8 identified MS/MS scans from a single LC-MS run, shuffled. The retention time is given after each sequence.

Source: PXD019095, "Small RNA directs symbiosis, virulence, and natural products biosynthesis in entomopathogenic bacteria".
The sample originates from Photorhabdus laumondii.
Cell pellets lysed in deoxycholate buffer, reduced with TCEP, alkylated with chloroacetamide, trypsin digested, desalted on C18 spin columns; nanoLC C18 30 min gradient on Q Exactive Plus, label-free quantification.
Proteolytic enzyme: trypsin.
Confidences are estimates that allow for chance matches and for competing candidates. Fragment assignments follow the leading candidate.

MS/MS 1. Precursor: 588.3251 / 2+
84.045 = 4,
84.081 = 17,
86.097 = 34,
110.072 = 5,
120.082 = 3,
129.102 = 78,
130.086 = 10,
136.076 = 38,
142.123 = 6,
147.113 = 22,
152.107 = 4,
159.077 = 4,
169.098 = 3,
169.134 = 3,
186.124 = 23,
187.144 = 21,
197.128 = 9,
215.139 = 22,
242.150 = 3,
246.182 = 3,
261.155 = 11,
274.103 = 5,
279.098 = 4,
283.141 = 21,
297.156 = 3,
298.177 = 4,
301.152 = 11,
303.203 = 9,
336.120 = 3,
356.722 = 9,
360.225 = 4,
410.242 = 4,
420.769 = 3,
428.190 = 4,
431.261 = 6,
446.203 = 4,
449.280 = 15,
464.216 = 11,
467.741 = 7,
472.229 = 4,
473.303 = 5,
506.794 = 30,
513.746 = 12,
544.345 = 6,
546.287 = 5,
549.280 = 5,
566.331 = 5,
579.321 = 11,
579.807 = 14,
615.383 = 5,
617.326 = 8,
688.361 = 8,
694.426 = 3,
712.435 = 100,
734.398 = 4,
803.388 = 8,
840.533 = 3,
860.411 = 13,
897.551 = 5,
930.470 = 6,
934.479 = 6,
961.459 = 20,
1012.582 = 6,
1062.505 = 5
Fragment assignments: [(147.113, "y1"), (246.182, "y2"), (303.203, "y3"), (544.345, "y6"), (615.383, "y7"), (712.435, "y8"), (356.722, "y8²⁺"), (840.533, "y9"), (420.769, "y9²⁺"), (897.551, "y10"), (449.280, "y10²⁺"), (1012.582, "y11"), (506.794, "y11²⁺"), (279.098, "b2"), (336.120, "b3"), (464.216, "b4"), (930.470, "b10"), (129.102, "y1-H2O"), (130.086, "y1-NH3"), (446.203, "b4-H2O"), (579.321, "precursor-H2O²⁺"), (579.807, "precursor-NH3²⁺"), (169.098, "int. PA"), (186.124, "int. GK"), (242.150, "int. AGI"), (297.156, "int. PAAG"), (301.152, "int. N[Deamidated]GK"), (410.242, "int. PAAGI"), (84.081, "Imm-K-NH3"), (86.097, "Imm-L/I"), (136.076, "Imm-Y")]
Peptide: YN[Deamidated]GKPAAGIGVK 99%
Elution time: 16.9 minutes

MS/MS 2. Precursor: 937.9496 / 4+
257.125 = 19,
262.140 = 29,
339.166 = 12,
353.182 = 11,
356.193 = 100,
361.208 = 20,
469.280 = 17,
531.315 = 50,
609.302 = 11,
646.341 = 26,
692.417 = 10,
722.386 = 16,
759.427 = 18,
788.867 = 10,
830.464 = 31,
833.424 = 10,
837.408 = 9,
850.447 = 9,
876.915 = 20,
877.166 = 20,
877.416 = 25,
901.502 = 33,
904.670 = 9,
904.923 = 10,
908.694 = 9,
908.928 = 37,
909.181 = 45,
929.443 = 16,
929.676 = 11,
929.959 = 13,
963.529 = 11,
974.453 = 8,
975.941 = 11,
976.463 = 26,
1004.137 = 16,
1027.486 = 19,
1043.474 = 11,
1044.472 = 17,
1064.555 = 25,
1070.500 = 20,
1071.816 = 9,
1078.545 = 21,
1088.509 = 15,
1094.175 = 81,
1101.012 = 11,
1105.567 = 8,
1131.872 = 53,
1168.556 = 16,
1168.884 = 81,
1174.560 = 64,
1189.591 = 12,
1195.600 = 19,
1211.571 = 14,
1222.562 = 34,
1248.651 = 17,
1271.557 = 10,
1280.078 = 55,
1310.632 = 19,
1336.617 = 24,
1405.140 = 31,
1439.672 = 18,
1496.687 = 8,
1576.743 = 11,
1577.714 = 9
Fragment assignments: [(262.140, "y2"), (361.208, "y3"), (531.315, "y5"), (646.341, "y6"), (759.427, "y7"), (830.464, "y8"), (901.502, "y9"), (1064.555, "y10"), (1195.600, "y11"), (1310.632, "y12"), (1439.672, "y13"), (1576.743, "y14"), (788.867, "y14²⁺"), (975.941, "y18²⁺"), (1044.472, "y19²⁺"), (1101.012, "y20²⁺"), (1222.562, "y23²⁺"), (1280.078, "y24²⁺"), (1336.617, "y25²⁺"), (1405.140, "y26²⁺"), (1027.486, "y29³⁺"), (1070.500, "y30³⁺"), (1094.175, "y31³⁺"), (1131.872, "y32³⁺"), (1174.560, "y33³⁺"), (356.193, "b3"), (469.280, "b4"), (1271.557, "y24-NH3²⁺"), (1496.687, "y28-NH3²⁺"), (339.166, "b3-NH3"), (722.386, "b7-H2O"), (1211.571, "b23-NH3²⁺"), (257.125, "int. QQ")]
Peptide: VQQIAEATVHIN[Deamidated]GGELHASSEHEDMYAAIDGLVDK 95%
Elution time: 53.4 minutes

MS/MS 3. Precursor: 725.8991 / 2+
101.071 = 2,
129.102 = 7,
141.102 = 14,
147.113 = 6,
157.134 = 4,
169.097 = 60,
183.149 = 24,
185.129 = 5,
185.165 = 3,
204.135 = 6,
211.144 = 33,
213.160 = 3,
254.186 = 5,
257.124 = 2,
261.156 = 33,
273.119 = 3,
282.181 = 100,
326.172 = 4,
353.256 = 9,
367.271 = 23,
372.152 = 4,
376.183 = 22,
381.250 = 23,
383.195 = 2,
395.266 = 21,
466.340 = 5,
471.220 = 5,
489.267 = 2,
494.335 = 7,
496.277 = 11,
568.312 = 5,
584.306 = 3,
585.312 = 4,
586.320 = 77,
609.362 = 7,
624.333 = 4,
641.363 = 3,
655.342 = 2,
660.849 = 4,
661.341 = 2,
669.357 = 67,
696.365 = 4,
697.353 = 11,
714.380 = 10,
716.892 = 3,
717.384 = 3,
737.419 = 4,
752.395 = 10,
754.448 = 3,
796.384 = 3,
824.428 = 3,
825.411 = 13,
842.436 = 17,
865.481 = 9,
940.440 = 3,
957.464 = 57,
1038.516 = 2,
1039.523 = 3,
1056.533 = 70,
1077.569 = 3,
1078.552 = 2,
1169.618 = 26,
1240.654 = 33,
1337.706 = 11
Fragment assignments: [(147.113, "y1"), (204.135, "y2"), (261.156, "y3"), (376.183, "y4"), (489.267, "y5"), (586.320, "y6"), (714.380, "y7"), (842.436, "y8"), (957.464, "y9"), (1056.533, "y10"), (1169.618, "y11"), (585.312, "y11²⁺"), (1240.654, "y12"), (1337.706, "y13"), (669.357, "y13²⁺"), (211.144, "b2"), (282.181, "b3"), (395.266, "b4"), (494.335, "b5"), (609.362, "b6"), (737.419, "b7"), (865.481, "b8"), (129.102, "y1-H2O"), (568.312, "y6-H2O"), (696.365, "y7-H2O"), (697.353, "y7-NH3"), (824.428, "y8-H2O"), (825.411, "y8-NH3"), (940.440, "y9-NH3"), (1038.516, "y10-H2O"), (660.849, "y13-NH3²⁺"), (183.149, "a2"), (254.186, "a3"), (367.271, "a4"), (466.340, "a5"), (716.892, "precursor-H2O²⁺"), (717.384, "precursor-NH3²⁺"), (141.102, "int. PA-CO"), (157.134, "int. AI-CO"), (169.097, "int. PA"), (185.129, "int. AI"), (185.165, "int. IV-CO"), (213.160, "int. IV"), (257.124, "int. QQ"), (326.172, "int. PID"), (372.152, "int. DQQ"), (381.250, "int. PAIV"), (383.195, "int. PIDG"), (471.220, "int. VDQQ"), (496.277, "int. PAIVD"), (624.333, "int. PAIVDQ"), (101.071, "Imm-Q"), (661.341, "y13-NH3²⁺ isotope")]
Peptide: IPAIVDQQPIDGGK 99%
Elution time: 35.4 minutes

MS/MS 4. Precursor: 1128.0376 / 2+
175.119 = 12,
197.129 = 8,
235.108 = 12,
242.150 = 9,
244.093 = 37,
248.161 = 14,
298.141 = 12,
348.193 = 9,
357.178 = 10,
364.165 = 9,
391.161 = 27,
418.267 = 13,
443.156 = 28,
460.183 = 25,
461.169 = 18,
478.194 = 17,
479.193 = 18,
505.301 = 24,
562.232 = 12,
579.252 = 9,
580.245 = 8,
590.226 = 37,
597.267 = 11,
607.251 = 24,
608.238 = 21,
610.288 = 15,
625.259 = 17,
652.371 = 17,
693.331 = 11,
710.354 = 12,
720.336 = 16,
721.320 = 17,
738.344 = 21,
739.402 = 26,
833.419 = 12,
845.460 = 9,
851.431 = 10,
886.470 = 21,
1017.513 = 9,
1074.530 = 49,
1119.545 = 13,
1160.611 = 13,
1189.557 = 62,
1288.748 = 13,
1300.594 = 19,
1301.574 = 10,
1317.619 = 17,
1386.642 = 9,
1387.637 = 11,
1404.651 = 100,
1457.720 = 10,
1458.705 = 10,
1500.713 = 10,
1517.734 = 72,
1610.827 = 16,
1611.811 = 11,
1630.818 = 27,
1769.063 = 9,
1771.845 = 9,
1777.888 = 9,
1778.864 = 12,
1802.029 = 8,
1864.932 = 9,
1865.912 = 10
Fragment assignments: [(248.161, "y2"), (418.267, "y4"), (505.301, "y5"), (652.371, "y6"), (739.402, "y7"), (886.470, "y8"), (1017.513, "y9"), (1074.530, "y10"), (1189.557, "y11"), (1317.619, "y12"), (1404.651, "y13"), (1517.734, "y14"), (1630.818, "y15"), (1777.888, "y16"), (1864.932, "y17"), (244.093, "b2"), (391.161, "b3"), (478.194, "b4"), (625.259, "b5"), (738.344, "b6"), (851.431, "b7"), (1300.594, "y12-NH3"), (1386.642, "y13-H2O"), (1500.713, "y14-NH3"), (460.183, "b4-H2O"), (461.169, "b4-NH3"), (607.251, "b5-H2O"), (608.238, "b5-NH3"), (720.336, "b6-H2O"), (721.320, "b6-NH3"), (833.419, "b7-H2O"), (597.267, "a5"), (710.354, "a6"), (235.108, "int. FS"), (348.193, "int. SFI"), (1387.637, "y13-H2O isotope"), (1778.864, "y16 isotope"), (1865.912, "y17 isotope")]
Peptide: QDFSFIISQN[Deamidated]GMFSFSGLTK 99%
Elution time: 76.0 minutes

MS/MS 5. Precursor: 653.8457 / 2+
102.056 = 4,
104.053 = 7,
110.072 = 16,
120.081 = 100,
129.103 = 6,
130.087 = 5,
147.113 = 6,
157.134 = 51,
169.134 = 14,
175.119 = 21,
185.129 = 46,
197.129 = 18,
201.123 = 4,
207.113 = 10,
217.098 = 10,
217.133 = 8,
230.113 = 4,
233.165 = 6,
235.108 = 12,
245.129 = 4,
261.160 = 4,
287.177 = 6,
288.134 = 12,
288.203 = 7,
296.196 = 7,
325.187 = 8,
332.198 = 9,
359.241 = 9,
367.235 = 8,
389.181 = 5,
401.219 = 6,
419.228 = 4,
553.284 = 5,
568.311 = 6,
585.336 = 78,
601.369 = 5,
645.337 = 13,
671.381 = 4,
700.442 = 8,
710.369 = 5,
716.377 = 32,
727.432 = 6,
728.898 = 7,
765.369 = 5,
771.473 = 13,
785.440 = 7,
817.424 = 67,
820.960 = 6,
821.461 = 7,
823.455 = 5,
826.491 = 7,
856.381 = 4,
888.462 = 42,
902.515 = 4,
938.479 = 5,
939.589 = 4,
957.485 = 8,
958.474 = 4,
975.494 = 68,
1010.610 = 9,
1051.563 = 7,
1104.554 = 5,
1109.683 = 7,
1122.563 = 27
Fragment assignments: [(175.119, "y1"), (288.203, "y2"), (359.241, "y3"), (585.336, "y5"), (716.377, "y6"), (817.424, "y7"), (888.462, "y8"), (975.494, "y9"), (1122.563, "y10"), (185.129, "b2"), (332.198, "b3"), (419.228, "b4"), (568.311, "y5-NH3"), (957.485, "y9-H2O"), (958.474, "y9-NH3"), (1104.554, "y10-H2O"), (401.219, "b4-H2O"), (157.134, "a2"), (645.337, "precursor-NH3²⁺"), (207.113, "int. FS-CO"), (217.098, "int. FS-H2O"), (233.165, "int. LF-CO"), (235.108, "int. FS"), (261.160, "int. LF"), (102.056, "Imm-E"), (104.053, "Imm-M"), (120.081, "Imm-F")]
Peptide: ALFSATMPEAIR 99%
Elution time: 49.9 minutes

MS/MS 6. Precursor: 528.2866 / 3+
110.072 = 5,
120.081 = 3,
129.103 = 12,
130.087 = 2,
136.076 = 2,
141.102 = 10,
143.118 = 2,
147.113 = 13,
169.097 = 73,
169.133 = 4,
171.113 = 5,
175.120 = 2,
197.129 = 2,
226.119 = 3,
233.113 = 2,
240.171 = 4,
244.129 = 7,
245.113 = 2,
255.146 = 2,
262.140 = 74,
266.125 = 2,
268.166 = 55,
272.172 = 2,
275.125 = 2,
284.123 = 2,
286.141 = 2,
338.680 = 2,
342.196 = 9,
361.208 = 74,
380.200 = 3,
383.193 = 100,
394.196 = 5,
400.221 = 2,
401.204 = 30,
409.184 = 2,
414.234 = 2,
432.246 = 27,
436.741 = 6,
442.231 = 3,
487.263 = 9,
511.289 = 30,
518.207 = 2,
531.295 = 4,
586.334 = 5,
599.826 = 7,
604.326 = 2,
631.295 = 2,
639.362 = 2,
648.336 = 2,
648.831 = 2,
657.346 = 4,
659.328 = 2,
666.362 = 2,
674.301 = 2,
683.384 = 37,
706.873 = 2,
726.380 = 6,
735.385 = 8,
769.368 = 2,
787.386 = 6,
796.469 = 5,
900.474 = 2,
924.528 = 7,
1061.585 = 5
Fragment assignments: [(175.120, "y1"), (272.172, "y2"), (487.263, "y4"), (586.334, "y5"), (683.384, "y6"), (342.196, "y6²⁺"), (796.469, "y7"), (924.528, "y8"), (1061.585, "y9"), (531.295, "y9²⁺"), (599.826, "y10²⁺"), (657.346, "y11²⁺"), (706.873, "y12²⁺"), (735.385, "y13²⁺"), (171.113, "b2"), (659.328, "b6"), (787.386, "b7"), (394.196, "b7²⁺"), (900.474, "b8"), (255.146, "y2-NH3"), (666.362, "y6-NH3"), (648.336, "y11-H2O²⁺"), (648.831, "y11-NH3²⁺"), (726.380, "y13-H2O²⁺"), (769.368, "b7-H2O"), (143.118, "a2"), (409.184, "int. GVN[Deamidated]H"), (518.207, "int. N[Deamidated]HHQ"), (110.072, "Imm-H")]
Peptide: LGVN[Deamidated]HHQIPVNTPR 99%
Elution time: 23.9 minutes

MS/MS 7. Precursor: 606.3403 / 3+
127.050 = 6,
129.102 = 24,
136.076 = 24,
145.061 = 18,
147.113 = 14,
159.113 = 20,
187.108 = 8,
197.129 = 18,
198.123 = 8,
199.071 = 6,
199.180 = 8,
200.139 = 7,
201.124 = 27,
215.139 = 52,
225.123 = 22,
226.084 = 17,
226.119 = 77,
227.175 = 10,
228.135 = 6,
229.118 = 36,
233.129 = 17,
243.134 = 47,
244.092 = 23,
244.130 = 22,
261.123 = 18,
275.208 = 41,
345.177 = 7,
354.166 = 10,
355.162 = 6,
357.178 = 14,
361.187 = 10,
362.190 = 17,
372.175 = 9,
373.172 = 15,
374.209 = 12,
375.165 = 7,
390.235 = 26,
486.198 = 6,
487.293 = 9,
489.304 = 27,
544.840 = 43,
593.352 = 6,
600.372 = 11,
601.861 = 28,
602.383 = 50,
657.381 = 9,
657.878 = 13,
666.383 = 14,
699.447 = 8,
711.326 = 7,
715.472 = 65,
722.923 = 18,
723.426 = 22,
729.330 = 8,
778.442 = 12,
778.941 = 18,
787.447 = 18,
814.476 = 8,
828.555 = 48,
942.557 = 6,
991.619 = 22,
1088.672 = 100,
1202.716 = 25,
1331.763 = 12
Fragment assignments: [(147.113, "y1"), (275.208, "y2"), (390.235, "y3"), (489.304, "y4"), (602.383, "y5"), (715.472, "y6"), (828.555, "y7"), (991.619, "y8"), (1088.672, "y9"), (544.840, "y9²⁺"), (1202.716, "y10"), (601.861, "y10²⁺"), (1331.763, "y11"), (666.383, "y11²⁺"), (722.923, "y12²⁺"), (787.447, "y13²⁺"), (145.061, "b2"), (244.130, "b3"), (373.172, "b4"), (129.102, "y1-H2O"), (187.108, "y3-NH3²⁺"), (593.352, "y10-NH3²⁺"), (657.381, "y11-H2O²⁺"), (778.442, "y13-H2O²⁺"), (127.050, "b2-H2O"), (226.119, "b3-H2O"), (355.162, "b4-H2O"), (711.326, "b7-H2O"), (345.177, "a4"), (199.180, "int. IL-CO"), (201.124, "int. VE-CO"), (215.139, "int. EL-CO"), (225.123, "int. EL-H2O"), (226.084, "int. EN-H2O"), (227.175, "int. IL"), (229.118, "int. VE"), (233.129, "int. PY-CO"), (243.134, "int. EL"), (244.092, "int. EN"), (261.123, "int. PY"), (354.166, "int. ELE-H2O"), (357.178, "int. LEN"), (372.175, "int. ELE"), (374.209, "int. PYI"), (375.165, "int. NPY"), (487.293, "int. PYIL"), (600.372, "int. PYILL"), (699.447, "int. PYILLV"), (136.076, "Imm-Y"), (657.878, "y11-H2O²⁺ isotope"), (723.426, "y12²⁺ isotope"), (778.941, "y13-H2O²⁺ isotope")]
Peptide: GSVELENPYILLVDKK 99%
Elution time: 55.1 minutes

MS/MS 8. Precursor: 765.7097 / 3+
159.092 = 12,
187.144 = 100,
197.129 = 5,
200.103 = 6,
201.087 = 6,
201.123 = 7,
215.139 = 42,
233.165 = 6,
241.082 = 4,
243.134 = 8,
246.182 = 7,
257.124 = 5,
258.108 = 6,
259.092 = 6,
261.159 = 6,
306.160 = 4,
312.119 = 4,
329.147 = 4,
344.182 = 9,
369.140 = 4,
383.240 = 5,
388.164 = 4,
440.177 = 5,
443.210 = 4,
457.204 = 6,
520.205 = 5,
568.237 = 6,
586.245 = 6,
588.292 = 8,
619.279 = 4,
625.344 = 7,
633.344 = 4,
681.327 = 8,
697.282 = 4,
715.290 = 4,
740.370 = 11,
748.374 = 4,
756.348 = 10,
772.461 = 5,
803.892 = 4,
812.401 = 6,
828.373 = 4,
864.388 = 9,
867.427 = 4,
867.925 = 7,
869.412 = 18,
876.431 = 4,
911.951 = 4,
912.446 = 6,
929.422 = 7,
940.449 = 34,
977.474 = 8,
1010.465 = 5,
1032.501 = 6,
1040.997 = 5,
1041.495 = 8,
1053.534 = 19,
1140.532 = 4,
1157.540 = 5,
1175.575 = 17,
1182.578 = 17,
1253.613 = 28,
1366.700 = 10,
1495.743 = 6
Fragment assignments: [(246.182, "y2"), (383.240, "y3"), (625.344, "y5"), (740.370, "y6"), (869.412, "y7"), (940.449, "y8"), (1053.534, "y9"), (1182.578, "y10"), (1253.613, "y11"), (1366.700, "y12"), (1495.743, "y13"), (748.374, "y13²⁺"), (812.401, "y14²⁺"), (876.431, "y15²⁺"), (911.951, "y16²⁺"), (1040.997, "y18²⁺"), (215.139, "b2"), (344.182, "b3"), (929.422, "b8"), (803.892, "y14-NH3²⁺"), (867.427, "y15-H2O²⁺"), (867.925, "y15-NH3²⁺"), (197.129, "b2-H2O"), (187.144, "a2"), (200.103, "int. AQ"), (201.087, "int. EA"), (241.082, "int. EE-H2O"), (243.134, "int. LE"), (257.124, "int. QQ"), (258.108, "int. QE"), (259.092, "int. EE"), (329.147, "int. EAQ"), (443.210, "int. LEEA"), (457.204, "int. EAQQ"), (912.446, "y16²⁺ isotope"), (1041.495, "y18²⁺ isotope")]
Peptide: TLEEAQQEIAELAEN[Deamidated]NQHVK 90%; TLEEAQQEIAELAENN[Deamidated]QHVK 5%
The fragments leave the site open.
Elution time: 49.6 minutes